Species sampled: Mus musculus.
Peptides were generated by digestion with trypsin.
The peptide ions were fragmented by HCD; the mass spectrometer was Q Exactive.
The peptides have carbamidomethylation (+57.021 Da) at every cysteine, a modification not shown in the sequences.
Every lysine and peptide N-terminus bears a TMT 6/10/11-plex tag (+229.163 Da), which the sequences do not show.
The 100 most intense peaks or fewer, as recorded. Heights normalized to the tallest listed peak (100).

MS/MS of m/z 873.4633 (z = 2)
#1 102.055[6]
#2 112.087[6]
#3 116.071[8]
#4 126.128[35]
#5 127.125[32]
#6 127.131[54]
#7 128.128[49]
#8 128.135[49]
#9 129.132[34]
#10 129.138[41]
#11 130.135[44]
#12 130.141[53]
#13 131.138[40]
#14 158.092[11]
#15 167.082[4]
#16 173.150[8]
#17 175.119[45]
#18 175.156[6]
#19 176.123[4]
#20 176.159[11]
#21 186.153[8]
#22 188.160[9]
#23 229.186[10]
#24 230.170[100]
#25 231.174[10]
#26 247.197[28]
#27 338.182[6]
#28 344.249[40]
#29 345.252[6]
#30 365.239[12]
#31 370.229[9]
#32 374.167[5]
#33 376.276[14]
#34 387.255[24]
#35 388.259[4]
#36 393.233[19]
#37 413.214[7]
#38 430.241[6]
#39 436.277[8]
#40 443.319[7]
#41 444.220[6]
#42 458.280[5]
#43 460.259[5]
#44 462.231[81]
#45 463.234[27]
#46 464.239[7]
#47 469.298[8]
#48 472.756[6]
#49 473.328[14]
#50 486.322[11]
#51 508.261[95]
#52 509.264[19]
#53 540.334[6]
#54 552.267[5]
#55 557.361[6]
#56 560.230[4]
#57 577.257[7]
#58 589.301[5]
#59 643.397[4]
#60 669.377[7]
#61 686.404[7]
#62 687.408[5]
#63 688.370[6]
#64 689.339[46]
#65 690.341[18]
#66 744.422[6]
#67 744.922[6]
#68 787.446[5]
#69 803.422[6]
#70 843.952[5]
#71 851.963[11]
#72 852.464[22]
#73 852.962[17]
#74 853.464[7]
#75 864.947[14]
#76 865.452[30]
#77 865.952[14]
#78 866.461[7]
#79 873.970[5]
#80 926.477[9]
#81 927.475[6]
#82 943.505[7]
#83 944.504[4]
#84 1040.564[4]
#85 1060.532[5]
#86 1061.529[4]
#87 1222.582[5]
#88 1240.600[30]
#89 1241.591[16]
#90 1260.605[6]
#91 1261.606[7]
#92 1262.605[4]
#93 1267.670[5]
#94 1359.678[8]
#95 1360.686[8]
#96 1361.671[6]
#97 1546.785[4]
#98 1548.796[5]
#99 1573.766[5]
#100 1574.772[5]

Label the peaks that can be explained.
y1 +R	175.119
y4 +ASE	462.231
y5 +D	577.257
y7 +LL	803.422
y9 +QE	1060.532
y11 +AE	1260.605
y12 +V	1359.678
b1 +R(+0.98)	387.255
b2 +V	486.322
b3 +A	557.361
b4 +E	686.404
b6 +QE	943.505
y1-NH3	158.092
y3-NH3	374.167
y4-H2O	444.220
y5-NH3	560.230
b2-NH3	469.298
b3-NH3	540.334
b4-NH3	669.377
b6-NH3	926.477
b9-NH3	1267.670
parent-NH3++	864.947
E immonium	102.055
R-NH3 immonium	112.087
cleaved tag	230.170
reporter ion	126.128
reporter ion	127.125
reporter ion	127.131
reporter ion	128.128
reporter ion	128.135
reporter ion	129.132
reporter ion	129.138
reporter ion	130.135
reporter ion	130.141
reporter ion	131.138
y1 isotope	176.123
cleaved tag isotope	231.174
b1 isotope	388.259
y4 isotope	463.234
y4 2nd isotope	464.239
b4 isotope	687.408
b6-NH3 isotope	927.475
b6 isotope	944.504
y9 isotope	1061.529
y11 isotope	1261.606
y11 2nd isotope	1262.605
y12 isotope	1360.686

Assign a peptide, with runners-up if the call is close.
R(+0.98)VAEQELLDASER
Confidence: good, 90%

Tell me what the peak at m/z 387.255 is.
m/z: 387.255 | Ion: b1 | Description: the first residue (R), charge 1+

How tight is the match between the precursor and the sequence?
The deviation from the calculated m/z of 873.4652 is -2.2 ppm.